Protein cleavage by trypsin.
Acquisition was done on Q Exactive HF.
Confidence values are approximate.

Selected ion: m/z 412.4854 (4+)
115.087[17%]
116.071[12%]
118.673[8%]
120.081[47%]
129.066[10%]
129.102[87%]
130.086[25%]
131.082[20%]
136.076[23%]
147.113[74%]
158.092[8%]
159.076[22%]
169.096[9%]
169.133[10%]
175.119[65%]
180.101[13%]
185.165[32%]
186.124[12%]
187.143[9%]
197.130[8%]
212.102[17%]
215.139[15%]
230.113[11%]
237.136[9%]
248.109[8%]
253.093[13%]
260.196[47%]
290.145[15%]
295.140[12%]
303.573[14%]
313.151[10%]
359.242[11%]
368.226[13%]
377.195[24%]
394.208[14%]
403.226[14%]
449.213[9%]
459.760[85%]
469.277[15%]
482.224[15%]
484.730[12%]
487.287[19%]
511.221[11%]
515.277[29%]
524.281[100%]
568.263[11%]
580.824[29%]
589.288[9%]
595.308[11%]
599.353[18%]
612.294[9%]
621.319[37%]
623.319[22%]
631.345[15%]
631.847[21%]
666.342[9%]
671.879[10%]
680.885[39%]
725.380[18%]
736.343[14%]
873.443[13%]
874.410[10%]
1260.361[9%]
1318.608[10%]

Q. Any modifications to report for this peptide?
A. None.

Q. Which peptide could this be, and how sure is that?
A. TGKVTLEYRPVIDR [99%]

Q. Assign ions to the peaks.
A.
131.082  a2
136.076  immonium Y
158.092  y1-NH3
159.076  b2
175.119  y1
290.145  y2
368.226  b4-H2O
403.226  y3
449.213  EYR internal
459.760  y7^2+
469.277  b5-H2O
487.287  b5
515.277  y8-H2O^2+
524.281  y8^2+
580.824  y9^2+
599.353  y5
631.345  y10^2+
631.847  y10^2+ isotope
671.879  y11-H2O^2+
680.885  y11^2+

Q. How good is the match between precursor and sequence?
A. A theoretical m/z of 412.4861 puts the error at -1.6 ppm.

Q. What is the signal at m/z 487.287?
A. You are looking at b5 at m/z 487.287, which corresponds to the first 5 residues (TGKVT), charge 1+.

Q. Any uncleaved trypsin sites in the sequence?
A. The number of missed sites is 1: after K3.